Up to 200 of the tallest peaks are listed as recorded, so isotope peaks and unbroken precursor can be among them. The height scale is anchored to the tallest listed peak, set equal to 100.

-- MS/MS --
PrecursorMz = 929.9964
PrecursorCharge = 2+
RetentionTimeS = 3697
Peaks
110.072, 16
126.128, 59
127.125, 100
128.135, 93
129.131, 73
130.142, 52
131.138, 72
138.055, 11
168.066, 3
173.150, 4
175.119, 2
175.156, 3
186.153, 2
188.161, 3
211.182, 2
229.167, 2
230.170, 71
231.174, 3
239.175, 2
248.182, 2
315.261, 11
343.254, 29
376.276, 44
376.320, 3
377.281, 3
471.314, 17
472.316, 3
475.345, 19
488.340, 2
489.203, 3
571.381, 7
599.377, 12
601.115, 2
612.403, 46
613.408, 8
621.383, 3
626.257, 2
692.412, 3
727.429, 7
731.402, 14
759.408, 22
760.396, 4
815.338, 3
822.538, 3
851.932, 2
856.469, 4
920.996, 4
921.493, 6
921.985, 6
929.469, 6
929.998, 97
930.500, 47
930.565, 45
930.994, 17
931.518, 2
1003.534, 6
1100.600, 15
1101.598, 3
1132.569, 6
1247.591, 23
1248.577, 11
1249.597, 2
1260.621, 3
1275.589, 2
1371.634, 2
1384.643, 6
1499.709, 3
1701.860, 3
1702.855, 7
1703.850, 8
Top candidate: [TMT6plex]-LQQC[Carbamidomethyl]PFEDHVK[TMT6plex] - high
Calculated mass: 1857.9813 Da | Bond coverage: 10 of 10 | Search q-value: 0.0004 | Peptide ends: one end was not made by the enzyme | Order taken from the database: none
Peak labels: y1 at 376.276, y2 at 475.345, y3 at 612.403, y4 at 727.429, y7 at 1100.600, y8 at 1260.621, b1 at 343.254, b2 at 471.314, b3 at 599.377, b4 at 759.408, b5 at 856.469, b6 at 1003.534, b7 at 1132.569, b8 at 1247.591, b9 at 1384.643, y9-NH3 at 1371.634, y10-NH3 at 1499.709, a1 at 315.261, a3 at 571.381, prec-H2O^2 at 920.996, prec-NH3^2 at 921.493, prec^2 at 929.998, PFEDH internal at 626.257, Imm-H at 110.072, cleaved tag at 230.170, tag reporter at 126.128, tag reporter at 127.125, tag reporter at 128.135, tag reporter at 129.131, tag reporter at 130.142, tag reporter at 131.138, cleaved tag isotope at 231.174, y1 isotope at 377.281, b2 isotope at 472.316, y3 isotope at 613.408, prec^2 isotope at 930.500, prec^2 2nd isotope at 930.994, y7 isotope at 1101.598

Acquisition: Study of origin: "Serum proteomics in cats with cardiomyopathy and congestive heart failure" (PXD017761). Sample organism: Felis catus. Sample conditions: material: serum. Digest: trypsin. For these measurements the instrument was Q Exactive.